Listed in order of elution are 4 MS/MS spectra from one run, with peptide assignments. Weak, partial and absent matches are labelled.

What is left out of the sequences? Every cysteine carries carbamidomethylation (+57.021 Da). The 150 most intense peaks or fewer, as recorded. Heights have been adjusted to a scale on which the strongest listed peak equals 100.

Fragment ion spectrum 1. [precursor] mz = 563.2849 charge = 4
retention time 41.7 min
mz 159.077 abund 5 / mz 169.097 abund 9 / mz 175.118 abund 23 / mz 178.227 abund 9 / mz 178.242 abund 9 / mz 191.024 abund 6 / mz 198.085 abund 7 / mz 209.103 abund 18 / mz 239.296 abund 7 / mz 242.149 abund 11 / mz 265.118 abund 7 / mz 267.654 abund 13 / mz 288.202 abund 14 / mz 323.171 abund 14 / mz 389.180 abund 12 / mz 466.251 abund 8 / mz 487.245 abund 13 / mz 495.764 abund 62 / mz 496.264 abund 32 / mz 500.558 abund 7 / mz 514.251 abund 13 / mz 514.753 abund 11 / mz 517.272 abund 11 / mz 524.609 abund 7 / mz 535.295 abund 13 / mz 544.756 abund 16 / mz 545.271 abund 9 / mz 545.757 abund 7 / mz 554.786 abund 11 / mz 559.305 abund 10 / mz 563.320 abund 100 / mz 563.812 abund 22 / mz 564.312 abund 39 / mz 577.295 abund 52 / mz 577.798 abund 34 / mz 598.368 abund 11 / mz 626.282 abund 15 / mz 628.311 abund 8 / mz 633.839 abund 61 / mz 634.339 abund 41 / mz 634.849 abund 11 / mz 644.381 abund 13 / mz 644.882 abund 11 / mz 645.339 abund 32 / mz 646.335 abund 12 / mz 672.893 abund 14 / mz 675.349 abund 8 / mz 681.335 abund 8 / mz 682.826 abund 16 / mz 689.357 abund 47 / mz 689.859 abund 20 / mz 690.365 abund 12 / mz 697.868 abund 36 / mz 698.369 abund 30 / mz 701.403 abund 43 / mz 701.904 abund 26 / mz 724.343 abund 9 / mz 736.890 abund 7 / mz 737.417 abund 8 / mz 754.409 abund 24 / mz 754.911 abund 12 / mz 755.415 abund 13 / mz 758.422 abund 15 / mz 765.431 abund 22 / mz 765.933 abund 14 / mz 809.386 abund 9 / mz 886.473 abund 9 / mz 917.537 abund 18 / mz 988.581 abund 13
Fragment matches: y1 (175.118); y2 (288.202); y8(2+) (544.756); y9(2+) (626.282); y10(2+) (682.826); b5 (517.272); b6 (645.339); b6(2+) (323.171); b7 (758.422); b8 (886.473); y8-H3PO4(2+) (495.764); y9-H3PO4(2+) (577.295); y10-H3PO4(2+) (633.839); y11-H3PO4(2+) (697.868); y12-H3PO4(2+) (754.409); b4-NH3(2+) (169.097); b6-NH3 (628.311); internal QL (242.149); internal PYQ (389.180); y8-H3PO4(2+)+i (496.264); y9-H3PO4(2+)+i (577.798); y10-H3PO4(2+)+i (634.339); y11-H3PO4(2+)+i (698.369); y12-H3PO4(2+)+i (754.911); y12-H3PO4(2+)+2i (755.415)
Potential peptides:
1. AGKPYQLQIYPNERHS[Phospho]IR - 0.90
Error: -0.1 ppm
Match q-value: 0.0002
Protein's organism: Mus musculus

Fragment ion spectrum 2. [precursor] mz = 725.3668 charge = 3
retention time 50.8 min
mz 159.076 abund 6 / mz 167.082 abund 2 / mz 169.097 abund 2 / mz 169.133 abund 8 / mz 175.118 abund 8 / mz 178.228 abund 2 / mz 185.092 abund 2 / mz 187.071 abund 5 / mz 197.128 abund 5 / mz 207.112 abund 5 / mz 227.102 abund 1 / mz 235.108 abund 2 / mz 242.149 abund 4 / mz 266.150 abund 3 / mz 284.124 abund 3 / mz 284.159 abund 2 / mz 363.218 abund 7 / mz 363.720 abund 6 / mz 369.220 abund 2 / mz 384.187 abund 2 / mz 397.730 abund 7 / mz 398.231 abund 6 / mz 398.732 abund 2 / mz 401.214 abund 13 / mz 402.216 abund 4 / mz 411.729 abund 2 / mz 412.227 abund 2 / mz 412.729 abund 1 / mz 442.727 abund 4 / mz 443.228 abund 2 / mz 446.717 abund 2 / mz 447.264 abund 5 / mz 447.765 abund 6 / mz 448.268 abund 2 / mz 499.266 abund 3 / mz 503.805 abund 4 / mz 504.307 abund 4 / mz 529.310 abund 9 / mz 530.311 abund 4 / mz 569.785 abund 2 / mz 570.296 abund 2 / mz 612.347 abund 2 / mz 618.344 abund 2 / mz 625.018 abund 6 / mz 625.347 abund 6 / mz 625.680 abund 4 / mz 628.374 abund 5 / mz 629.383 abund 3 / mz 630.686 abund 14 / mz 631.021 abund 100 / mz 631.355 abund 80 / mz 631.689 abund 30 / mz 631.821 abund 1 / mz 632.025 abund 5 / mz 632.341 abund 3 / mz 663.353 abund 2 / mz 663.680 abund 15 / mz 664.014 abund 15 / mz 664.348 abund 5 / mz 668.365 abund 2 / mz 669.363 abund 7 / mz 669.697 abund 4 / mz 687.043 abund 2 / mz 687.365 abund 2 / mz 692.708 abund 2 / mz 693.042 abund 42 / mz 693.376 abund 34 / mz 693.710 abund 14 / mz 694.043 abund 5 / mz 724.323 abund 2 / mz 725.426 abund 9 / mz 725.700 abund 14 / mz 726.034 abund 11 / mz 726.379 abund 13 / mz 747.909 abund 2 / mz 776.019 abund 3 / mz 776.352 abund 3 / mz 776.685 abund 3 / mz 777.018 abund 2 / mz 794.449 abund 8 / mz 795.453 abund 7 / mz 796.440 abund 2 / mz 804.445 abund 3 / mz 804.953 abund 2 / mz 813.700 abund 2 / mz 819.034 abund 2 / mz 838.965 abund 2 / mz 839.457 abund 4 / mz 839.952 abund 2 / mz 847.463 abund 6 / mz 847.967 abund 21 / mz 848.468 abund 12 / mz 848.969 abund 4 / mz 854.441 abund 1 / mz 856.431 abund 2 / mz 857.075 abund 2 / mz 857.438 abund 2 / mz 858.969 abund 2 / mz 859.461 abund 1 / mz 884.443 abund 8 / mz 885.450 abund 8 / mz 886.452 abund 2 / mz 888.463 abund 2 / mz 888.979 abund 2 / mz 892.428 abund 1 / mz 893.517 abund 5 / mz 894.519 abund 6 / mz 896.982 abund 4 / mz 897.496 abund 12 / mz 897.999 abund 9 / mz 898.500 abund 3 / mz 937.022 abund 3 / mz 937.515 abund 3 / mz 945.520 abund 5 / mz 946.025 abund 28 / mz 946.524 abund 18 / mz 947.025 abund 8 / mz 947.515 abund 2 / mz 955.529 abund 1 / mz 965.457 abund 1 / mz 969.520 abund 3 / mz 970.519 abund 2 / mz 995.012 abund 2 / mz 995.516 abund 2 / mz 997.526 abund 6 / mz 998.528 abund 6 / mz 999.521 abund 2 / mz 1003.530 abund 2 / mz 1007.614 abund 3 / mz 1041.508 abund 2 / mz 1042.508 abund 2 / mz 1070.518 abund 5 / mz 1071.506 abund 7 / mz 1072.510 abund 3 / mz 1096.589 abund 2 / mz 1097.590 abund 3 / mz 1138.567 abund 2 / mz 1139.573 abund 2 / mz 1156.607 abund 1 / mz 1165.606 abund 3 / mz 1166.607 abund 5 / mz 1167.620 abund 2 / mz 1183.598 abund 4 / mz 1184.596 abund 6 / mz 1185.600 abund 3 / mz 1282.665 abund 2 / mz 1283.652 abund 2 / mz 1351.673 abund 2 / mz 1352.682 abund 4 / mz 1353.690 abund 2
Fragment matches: y1 (175.118); y7 (884.443); y7(2+) (442.727); y8 (997.526); y9 (1096.589); y11 (1282.665); y13(2+) (747.909); b4 (499.266); b7 (892.428); b7(2+) (446.717); b7-H3PO4 (794.449); b7-H3PO4(2+) (397.730); precursor-H3PO4(3+) (692.708); b7-H3PO4(2+)+i (398.231); b7-H3PO4(2+)+2i (398.732); y7(2+)+i (443.228); b7-H3PO4+i (795.453); y7+i (885.450); y7+2i (886.452); y8+i (998.528); y9+i (1097.590)
Potential peptides:
1. REVNT[Phospho]VLADVIKHMTPDR - 0.90
Error: +3.3 ppm
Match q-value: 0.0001
Protein's organism: Mus musculus

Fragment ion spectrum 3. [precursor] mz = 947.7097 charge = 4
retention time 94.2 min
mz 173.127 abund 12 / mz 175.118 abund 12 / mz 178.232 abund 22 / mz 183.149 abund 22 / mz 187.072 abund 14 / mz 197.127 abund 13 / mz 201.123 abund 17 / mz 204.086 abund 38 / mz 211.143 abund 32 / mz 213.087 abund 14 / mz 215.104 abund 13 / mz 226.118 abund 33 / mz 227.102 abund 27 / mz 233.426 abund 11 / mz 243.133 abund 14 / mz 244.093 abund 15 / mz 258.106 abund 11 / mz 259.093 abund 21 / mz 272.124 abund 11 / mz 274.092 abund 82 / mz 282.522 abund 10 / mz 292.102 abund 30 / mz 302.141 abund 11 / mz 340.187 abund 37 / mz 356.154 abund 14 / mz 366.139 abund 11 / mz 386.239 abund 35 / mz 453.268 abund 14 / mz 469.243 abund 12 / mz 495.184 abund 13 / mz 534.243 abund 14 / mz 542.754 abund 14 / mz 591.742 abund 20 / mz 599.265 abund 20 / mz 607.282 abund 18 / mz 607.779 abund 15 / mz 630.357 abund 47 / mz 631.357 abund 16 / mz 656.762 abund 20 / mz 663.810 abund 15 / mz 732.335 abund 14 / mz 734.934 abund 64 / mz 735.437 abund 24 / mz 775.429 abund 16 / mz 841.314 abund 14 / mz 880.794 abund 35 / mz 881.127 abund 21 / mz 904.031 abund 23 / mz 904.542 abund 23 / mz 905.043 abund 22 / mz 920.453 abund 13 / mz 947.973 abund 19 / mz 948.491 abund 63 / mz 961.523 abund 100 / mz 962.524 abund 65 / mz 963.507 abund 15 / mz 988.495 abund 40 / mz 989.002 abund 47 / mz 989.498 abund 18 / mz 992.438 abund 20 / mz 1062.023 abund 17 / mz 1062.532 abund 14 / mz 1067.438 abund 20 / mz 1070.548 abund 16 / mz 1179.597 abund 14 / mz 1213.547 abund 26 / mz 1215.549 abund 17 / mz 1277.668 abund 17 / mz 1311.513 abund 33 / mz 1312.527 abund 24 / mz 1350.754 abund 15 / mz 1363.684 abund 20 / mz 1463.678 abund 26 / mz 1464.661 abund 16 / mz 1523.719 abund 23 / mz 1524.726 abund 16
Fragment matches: y4 (386.239); y6 (630.357); y9 (961.523); y13 (1363.684); y14 (1523.719); y18(2+) (988.495); y19(2+) (1062.023); b2 (201.123); b10(2+) (591.742); b11 (1311.513); b10-H3PO4(2+) (542.754); b11-H3PO4 (1213.547); b11-H3PO4(2+) (607.282); b12-H3PO4(2+) (663.810); a2 (173.127); internal PLE (340.187); internal PLEL (453.268); b11-H3PO4(2+)+i (607.779); y6+i (631.357); y9+i (962.524); y18(2+)+i (989.002); y18(2+)+2i (989.498); y19(2+)+i (1062.532); b11+i (1312.527); y14+i (1524.726)
Potential peptides:
1. SLQRAS[Phospho]TDNEELLQFPLELCSDSLPPHPFPAAK - 0.40
2. S[Phospho]LQRASTDNEELLQFPLELCSDSLPPHPFPAAK - 0.25
3. SLQRAST[Phospho]DNEELLQFPLELCSDSLPPHPFPAAK - 0.20
Protein's organism: Mus musculus

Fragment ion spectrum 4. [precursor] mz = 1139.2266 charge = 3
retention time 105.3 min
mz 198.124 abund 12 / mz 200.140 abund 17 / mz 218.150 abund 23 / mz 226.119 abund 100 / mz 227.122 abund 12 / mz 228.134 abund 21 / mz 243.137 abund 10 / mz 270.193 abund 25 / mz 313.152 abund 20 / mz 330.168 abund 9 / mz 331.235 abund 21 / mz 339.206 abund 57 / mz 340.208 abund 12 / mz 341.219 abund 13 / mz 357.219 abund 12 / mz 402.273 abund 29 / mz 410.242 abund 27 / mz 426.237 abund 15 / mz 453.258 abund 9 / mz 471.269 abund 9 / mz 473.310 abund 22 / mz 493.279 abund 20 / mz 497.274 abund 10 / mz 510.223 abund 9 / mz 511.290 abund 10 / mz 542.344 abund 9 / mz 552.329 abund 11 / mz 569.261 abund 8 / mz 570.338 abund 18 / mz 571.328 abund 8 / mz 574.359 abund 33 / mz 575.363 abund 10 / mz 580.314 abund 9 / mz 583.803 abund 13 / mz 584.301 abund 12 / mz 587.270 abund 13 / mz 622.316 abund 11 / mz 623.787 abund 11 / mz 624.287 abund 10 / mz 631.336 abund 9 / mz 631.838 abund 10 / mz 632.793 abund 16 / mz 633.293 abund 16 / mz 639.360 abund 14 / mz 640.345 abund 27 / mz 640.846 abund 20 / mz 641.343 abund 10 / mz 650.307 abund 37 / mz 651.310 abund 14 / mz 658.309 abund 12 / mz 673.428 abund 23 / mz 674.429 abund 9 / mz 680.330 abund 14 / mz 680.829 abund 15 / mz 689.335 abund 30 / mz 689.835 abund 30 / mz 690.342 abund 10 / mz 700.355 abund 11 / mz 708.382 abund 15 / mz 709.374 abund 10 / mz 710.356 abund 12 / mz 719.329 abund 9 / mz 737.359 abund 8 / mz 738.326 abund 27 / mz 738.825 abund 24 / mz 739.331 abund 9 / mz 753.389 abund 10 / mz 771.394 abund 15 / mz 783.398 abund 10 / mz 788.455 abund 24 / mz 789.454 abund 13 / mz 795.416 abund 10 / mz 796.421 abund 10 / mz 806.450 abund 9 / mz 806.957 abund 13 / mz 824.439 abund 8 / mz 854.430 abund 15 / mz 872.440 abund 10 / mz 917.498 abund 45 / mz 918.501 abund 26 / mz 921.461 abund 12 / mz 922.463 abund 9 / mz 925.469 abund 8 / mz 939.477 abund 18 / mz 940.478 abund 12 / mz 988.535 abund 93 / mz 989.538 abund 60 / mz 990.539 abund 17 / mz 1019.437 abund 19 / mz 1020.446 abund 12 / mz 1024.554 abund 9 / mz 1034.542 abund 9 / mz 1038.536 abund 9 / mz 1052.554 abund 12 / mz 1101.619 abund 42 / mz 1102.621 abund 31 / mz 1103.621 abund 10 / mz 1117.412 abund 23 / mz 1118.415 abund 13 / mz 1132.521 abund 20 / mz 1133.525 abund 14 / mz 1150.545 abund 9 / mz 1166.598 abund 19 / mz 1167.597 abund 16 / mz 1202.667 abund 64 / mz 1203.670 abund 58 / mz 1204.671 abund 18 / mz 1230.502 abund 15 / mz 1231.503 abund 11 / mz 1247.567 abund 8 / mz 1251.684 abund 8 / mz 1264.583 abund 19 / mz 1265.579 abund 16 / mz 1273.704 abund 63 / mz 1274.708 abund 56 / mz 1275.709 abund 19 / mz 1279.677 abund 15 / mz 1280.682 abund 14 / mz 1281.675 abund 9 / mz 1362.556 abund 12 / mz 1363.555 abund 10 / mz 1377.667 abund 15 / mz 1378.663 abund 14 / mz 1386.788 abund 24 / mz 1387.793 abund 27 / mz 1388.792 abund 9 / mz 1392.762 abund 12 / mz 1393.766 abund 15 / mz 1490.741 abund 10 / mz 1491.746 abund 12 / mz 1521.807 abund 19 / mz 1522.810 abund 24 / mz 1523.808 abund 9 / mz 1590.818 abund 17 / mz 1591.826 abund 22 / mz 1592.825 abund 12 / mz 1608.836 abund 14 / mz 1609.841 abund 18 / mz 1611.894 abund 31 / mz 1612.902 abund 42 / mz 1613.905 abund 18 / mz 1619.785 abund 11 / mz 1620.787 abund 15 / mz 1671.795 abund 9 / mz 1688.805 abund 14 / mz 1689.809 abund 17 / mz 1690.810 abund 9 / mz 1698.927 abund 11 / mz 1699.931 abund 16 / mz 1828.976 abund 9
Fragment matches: y2 (218.150); y3 (331.235); y4 (402.273); y5 (473.310); y6 (574.359); y7 (673.428); y8 (788.455); y9 (917.498); y10 (988.535); y11 (1101.619); y12 (1202.667); y13 (1273.704); y14 (1386.788); y16 (1611.894); y16(2+) (806.450); y17 (1698.927); b2 (270.193); b5 (650.307); b12 (1362.556); b13(2+) (738.326); y2-H2O (200.140); b4-H3PO4 (453.258); b5-H3PO4 (552.329); b6-H3PO4 (639.360); b6-H2O (719.329); b10-H2O (1117.412); b11-H2O (1230.502); b12-H3PO4 (1264.583); b12-H3PO4(2+) (632.793); b13-H3PO4 (1377.667); b13-H3PO4(2+) (689.335); b14-H3PO4 (1490.741); b15-H3PO4 (1619.785); internal PQ-CO (198.124); internal PQ (226.119); internal IN (228.134); internal LE (243.137); internal SPQ (313.152); internal LES (330.168); internal PQL (339.206); internal INL (341.219); internal PQLA (410.242); internal SPQL (426.237); internal PQLAT (511.290); internal PQ+i (227.122); internal PQL+i (340.208); y6+i (575.363); b12-H3PO4(2+)+i (633.293); b5+i (651.310); y7+i (674.429); b13-H3PO4(2+)+i (689.835); b13-H3PO4(2+)+2i (690.342); b13(2+)+i (738.825); b13(2+)+2i (739.331); y8+i (789.454); y16(2+)+i (806.957); y9+i (918.501); y10+i (989.538); y10+2i (990.539); y11+i (1102.621); y11+2i (1103.621); b10-H2O+i (1118.415); y12+i (1203.670); y12+2i (1204.671); b11-H2O+i (1231.503); b12-H3PO4+i (1265.579); y13+i (1274.708); y13+2i (1275.709); b12+i (1363.555); b13-H3PO4+i (1378.663); y14+i (1387.793); y14+2i (1388.792); b14-H3PO4+i (1491.746); y16+i (1612.902); y16+2i (1613.905); b15-H3PO4+i (1620.787); y17+i (1699.931)
Potential peptides:
1. RLS[Phospho]NVSSS[Phospho]GSINLLESPQLATLAEDVTAALAK - 0.25
2. RLS[Phospho]NVSS[Phospho]SGSINLLESPQLATLAEDVTAALAK - 0.20
3. RLSNVS[Phospho]S[Phospho]SGSINLLESPQLATLAEDVTAALAK - 0.15
4. RLSNVS[Phospho]SS[Phospho]GSINLLESPQLATLAEDVTAALAK - 0.15

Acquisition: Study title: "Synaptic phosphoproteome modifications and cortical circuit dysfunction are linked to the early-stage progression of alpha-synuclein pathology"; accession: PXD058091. organism=Mus musculus. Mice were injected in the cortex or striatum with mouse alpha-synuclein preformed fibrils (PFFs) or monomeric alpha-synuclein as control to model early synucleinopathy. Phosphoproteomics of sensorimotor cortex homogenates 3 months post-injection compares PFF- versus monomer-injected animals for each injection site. Conditions of this sample: strain: C57; material: sensorimotor cortex homogenate; treatment: alpha-synuclein preformed fibrils; time: 3 months post-injection; extract: phosphopeptide enrichment (PolyMAC). Digestion was done with trypsin. Peptides were fragmented with HCD and the spectra were recorded on Orbitrap Fusion Lumos.